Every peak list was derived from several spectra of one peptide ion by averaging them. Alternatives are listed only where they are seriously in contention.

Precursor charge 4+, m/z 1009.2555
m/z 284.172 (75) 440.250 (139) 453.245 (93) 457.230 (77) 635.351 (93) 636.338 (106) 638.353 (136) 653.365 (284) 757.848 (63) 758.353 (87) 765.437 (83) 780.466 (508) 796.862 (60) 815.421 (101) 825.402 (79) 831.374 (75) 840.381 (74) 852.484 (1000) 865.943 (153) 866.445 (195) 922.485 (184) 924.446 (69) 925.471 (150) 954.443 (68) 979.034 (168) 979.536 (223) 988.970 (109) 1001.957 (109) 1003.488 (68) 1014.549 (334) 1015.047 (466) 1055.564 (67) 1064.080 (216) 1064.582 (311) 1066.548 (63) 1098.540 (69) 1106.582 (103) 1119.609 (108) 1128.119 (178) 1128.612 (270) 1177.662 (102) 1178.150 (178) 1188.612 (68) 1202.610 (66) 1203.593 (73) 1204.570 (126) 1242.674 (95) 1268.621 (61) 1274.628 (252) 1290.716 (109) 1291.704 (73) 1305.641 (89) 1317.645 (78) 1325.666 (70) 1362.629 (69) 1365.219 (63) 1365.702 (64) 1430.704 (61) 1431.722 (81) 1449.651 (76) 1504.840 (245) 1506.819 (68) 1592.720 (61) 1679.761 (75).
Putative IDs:
1. IVSEFGRDANDTGSTEVQ[Deamidated]VALLTAQINHLQGHFAEHK (55%)
2. IVSEFGRDANDTGSTEVQVALLTAQIN[Deamidated]HLQGHFAEHK (45%)
Species: Escherichia coli
Labelled peaks, assuming the first: 1015.047 [y18++ iso1], 1014.549 [y18++], 1064.582 [y19++ iso1], 1128.612 [y20++], 1274.628 [y35+++], 979.536 [y17++ iso1], 1064.080 [y19++], 866.445 [y15++ iso1], 922.485 [y16++], 1178.150 [y21++], 979.034 [y17++], 865.943 [y15++], 1204.570 [b11], 1119.609 [y20-H2O++], 815.421 [y14++], 1242.674 [y22++], 1305.641 [b12], 1431.722 [y12 iso1], 825.402 [y7], 1317.645 [y11], 457.230 [internal-EVQ[Deamidated]V], 1449.651 [b14], 1679.761 [b16], 831.374 [b16-H2O++], 284.172 [y2], 840.381 [b16++], 1203.593 [y10], 1362.629 [b13], 954.443 [b18++], 1055.564 [y19-NH3++], 1202.610 [y33+++], 1365.702 [y25++ iso1], 1365.219 [y25++], 1066.548 [y9], 1430.704 [y12]

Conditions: The biological source of the sample is Escherichia coli. Fragmented by HCD.